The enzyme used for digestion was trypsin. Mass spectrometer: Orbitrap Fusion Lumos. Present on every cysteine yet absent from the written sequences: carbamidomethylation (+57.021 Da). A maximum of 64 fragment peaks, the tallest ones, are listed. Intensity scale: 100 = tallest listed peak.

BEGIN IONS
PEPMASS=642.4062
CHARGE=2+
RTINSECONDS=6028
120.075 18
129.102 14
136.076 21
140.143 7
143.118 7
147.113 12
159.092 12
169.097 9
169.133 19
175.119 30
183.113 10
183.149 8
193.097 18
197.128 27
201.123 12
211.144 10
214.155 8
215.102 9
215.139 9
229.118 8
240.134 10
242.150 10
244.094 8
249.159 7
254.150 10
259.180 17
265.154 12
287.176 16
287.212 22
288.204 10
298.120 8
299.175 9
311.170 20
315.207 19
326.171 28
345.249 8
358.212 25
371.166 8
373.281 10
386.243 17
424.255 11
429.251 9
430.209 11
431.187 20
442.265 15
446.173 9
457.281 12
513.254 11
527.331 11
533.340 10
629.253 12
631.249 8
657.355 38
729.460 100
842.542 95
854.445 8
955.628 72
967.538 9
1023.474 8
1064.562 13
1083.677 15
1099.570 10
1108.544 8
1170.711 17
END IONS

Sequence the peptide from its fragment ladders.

Converting the precursor at m/z 642.4062 (2+) to neutral mass gives 1282.798 Da.

y series | from C-terminus | start H2O + H+ (19.018):
y1 175.119: +156.101 = R
y2 288.204: +113.085 = L/I
y? 729.460: +441.256 = an unresolved gap
y? 842.542: +113.082 = L/I
y? 955.628: +113.086 = L/I
y? 1083.677: +128.049 = Q
y? 1170.711: +87.034 = S
What is left from the last y ion to MH+: 113.09 = L/I

Reading from the N-terminal end, the b series starts at a proton (1.007):
b2 201.123: +200.116 = possibly L/I + S, or T + V
b4 442.265: +241.142 = possibly L/I + Q

That gives LSQLL<gap 441.256>LR; these steps do not settle the rest. L is written for L/I.

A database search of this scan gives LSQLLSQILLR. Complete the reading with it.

441.256 Da is SQIL, whose residues add up to 441.259.
The peptide's calculated mass is 1282.797 Da.

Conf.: 99%
Peaks accounted for: 175.119 (y1) | 183.113 (b2-18) | 201.123 (b2) | 288.204 (y2) | 311.170 (b3-18) | 424.255 (b4-18) | 442.265 (b4) | 533.340 (y9-18^2) | 729.460 (y6) | 842.542 (y7) | 955.628 (y8) | 1083.677 (y9) | 1170.711 (y10)